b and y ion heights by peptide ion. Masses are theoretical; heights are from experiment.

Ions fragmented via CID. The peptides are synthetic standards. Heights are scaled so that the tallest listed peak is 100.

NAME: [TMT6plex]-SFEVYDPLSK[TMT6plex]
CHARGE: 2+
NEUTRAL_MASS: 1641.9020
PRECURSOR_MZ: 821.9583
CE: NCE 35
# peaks
317.20 [3] b1
376.28 [4] y1
463.31 [6] y2
464.27 [4] b2
576.39 [1] y3
593.31 [18] b3
673.44 [100] y4
692.38 [12] b4
788.47 [6] y5
855.45 [7] b5
951.53 [10] y6
970.47 [89] b6
1050.60 [7] y7
1179.65 [2] y8
1180.61 [3] b8
1267.64 [1] b9
1326.71 [2] y9
$$$$

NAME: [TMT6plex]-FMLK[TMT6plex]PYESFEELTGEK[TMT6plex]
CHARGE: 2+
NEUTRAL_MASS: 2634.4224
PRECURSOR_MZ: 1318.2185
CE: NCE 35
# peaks
376.28 [5] y1
377.24 [3] b1
505.32 [3] y2
508.28 [12] b2
562.34 [13] y3
621.36 [12] b3
663.39 [13] y4
776.47 [12] y5
865.97 [5] b10++
905.51 [10] y6
930.49 [8] b11++
978.62 [85] b4
987.03 [4] b12++
1008.04 [12] y13++
1034.56 [6] y7
1037.55 [1] b13++
1064.58 [7] y14++
1130.10 [18] y15++
1181.63 [7] y8
1238.74 [9] b6
1268.66 [24] y9
1367.78 [16] b7
1397.70 [6] y10
1454.81 [3] b8
1560.76 [3] y11
1601.88 [4] b9
1657.82 [100] y12
1730.92 [9] b10
1859.97 [13] b11
1973.05 [7] b12
$$$$

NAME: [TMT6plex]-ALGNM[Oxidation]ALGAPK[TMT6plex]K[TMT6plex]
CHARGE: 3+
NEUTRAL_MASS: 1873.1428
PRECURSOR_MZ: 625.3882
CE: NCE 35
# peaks
301.21 [12] b1
367.27 [39] y2++
376.28 [10] y1
414.29 [11] b2
415.80 [100] y3++
451.32 [27] y4++
471.31 [4] b3
479.83 [42] y5++
536.37 [19] y6++
571.89 [11] y7++
585.36 [16] b4
645.40 [1] y8++
702.43 [1] y9++
730.94 [17] y10++
732.39 [6] b5
733.53 [3] y2
749.94 [13] b11++
787.48 [17] y11++
803.43 [14] b6
830.59 [42] y3
901.62 [3] y4
916.51 [10] b7
958.64 [24] y5
973.53 [8] b8
1044.57 [15] b9
1071.73 [1] y6
$$$$

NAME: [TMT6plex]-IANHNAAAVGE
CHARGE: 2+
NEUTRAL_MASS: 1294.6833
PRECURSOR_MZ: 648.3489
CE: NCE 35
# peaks
205.08 [1] y2
375.19 [1] y4
390.22 [3] b5++
425.74 [15] b6++
446.22 [1] y5
461.26 [35] b7++
496.78 [100] b8++
517.26 [3] y6
528.33 [3] b3
546.31 [45] b9++
574.82 [23] b10++
631.30 [20] y7
665.39 [3] b4
850.47 [3] b6
921.51 [4] b7
992.55 [1] b8
$$$$

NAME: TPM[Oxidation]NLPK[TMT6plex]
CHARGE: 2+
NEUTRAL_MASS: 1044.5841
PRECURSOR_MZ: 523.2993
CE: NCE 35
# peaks
376.28 [5] y1
424.25 [5] y5++
460.19 [4] b4
472.78 [13] y6++
473.33 [100] y2
573.27 [27] b5
586.41 [6] y3
700.46 [7] y4
847.49 [3] y5
$$$$

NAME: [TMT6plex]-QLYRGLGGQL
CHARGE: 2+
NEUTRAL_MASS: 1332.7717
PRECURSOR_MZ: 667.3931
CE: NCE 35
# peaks
260.16 [1] y2
358.23 [28] b1
374.20 [3] y4
424.25 [6] b5++
471.31 [17] b2
480.80 [6] b6++
487.29 [3] y5
488.78 [1] y9++
509.31 [8] b7++
537.82 [18] b8++
544.31 [11] y6
601.85 [100] b9++
634.38 [40] b3
700.41 [8] y7
790.48 [11] b4
847.50 [3] b5
863.47 [26] y8
960.58 [5] b6
976.56 [38] y9
1017.60 [3] b7
1074.63 [5] b8
1202.68 [2] b9
$$$$

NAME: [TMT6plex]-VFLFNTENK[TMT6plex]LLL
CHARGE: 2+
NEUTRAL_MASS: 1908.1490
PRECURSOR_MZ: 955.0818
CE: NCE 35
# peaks
329.24 [9] b1
476.31 [15] b2
589.39 [16] b3
715.53 [4] y4
736.46 [11] b4
776.45 [33] b9++
829.57 [9] y5
832.99 [86] b10++
850.50 [8] b5
889.53 [100] b11++
958.61 [2] y6
1059.66 [8] y7
1080.59 [7] b7
1173.70 [14] y8
1194.64 [3] b8
1320.77 [17] y9
1433.86 [8] y10
1580.92 [15] y11
$$$$

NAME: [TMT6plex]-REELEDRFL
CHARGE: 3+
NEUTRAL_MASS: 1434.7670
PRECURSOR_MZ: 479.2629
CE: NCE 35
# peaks
258.16 [18] b2++
322.68 [73] b3++
379.22 [18] b4++
386.27 [100] b1
435.27 [91] y3
443.75 [55] b5++
461.24 [18] y7++
501.26 [91] b6++
550.30 [55] y4
644.36 [55] b3
679.34 [55] y5
792.43 [27] y6
$$$$

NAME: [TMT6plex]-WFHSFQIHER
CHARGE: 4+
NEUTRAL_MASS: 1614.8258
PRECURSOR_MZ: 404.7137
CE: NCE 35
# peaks
175.12 [15] y1
221.11 [15] y3++
277.66 [6] y4++
304.16 [43] y2
306.16 [2] y7+++
341.69 [4] y5++
350.69 [30] b3++
351.85 [23] y8+++
394.21 [14] b4++
400.87 [2] y9+++
415.22 [9] y6++
416.25 [7] b1
438.23 [10] b8+++
441.22 [49] y3
458.74 [100] y7++
467.74 [15] b5++
481.25 [17] b9+++
527.26 [18] y8++
531.77 [59] b6++
554.30 [14] y4
563.32 [36] b2
588.31 [12] b7++
600.80 [1] y9++
682.36 [8] y5
700.38 [2] b3
787.41 [1] b4
$$$$

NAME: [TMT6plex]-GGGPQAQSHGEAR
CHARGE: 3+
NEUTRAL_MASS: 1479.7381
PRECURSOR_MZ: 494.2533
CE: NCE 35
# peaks
175.12 [4] y1
246.16 [28] y2
285.14 [11] y5++
287.19 [5] b1
328.66 [6] y6++
344.21 [7] b2
375.20 [2] y3
392.69 [2] y7++
401.23 [26] b3
428.21 [7] y8++
432.22 [30] y4
525.27 [7] b9++
540.76 [7] y10++
553.78 [7] b10++
569.28 [27] y5
597.78 [3] y12++
618.30 [100] b11++
626.35 [25] b5
653.82 [14] b12++
656.31 [43] y6
697.38 [20] b6
784.37 [14] y7
825.44 [7] b7
855.41 [3] y8
912.47 [6] b8
$$$$

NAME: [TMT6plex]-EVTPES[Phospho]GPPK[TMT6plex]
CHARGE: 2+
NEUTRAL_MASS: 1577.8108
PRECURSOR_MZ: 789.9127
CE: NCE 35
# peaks
359.21 [17] b1
376.28 [31] y1
458.28 [20] b2
462.23 [2] y6++
473.33 [100] y2
510.75 [2] y7++
559.33 [66] b3
561.28 [9] y8++
570.38 [17] y3
610.81 [3] y9++
627.40 [81] y4
656.38 [4] b4
794.40 [2] y5
923.44 [25] y6
1009.44 [6] b7
1020.50 [22] y7
1106.50 [4] b8
1121.54 [11] y8
1203.55 [7] b9
1220.61 [3] y9
$$$$

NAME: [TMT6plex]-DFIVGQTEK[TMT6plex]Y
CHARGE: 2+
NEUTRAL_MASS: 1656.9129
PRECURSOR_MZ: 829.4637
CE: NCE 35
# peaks
345.20 [31] b1
492.27 [43] b2
539.34 [27] y2
605.35 [62] b3
657.37 [6] y9++
668.38 [11] y3
704.42 [52] b4
738.93 [100] b9++
761.44 [17] b5
769.43 [24] y4
889.50 [17] b6
897.49 [10] y5
954.51 [88] y6
990.55 [7] b7
1053.58 [63] y7
1119.59 [18] b8
1166.66 [19] y8
1313.73 [23] y9
$$$$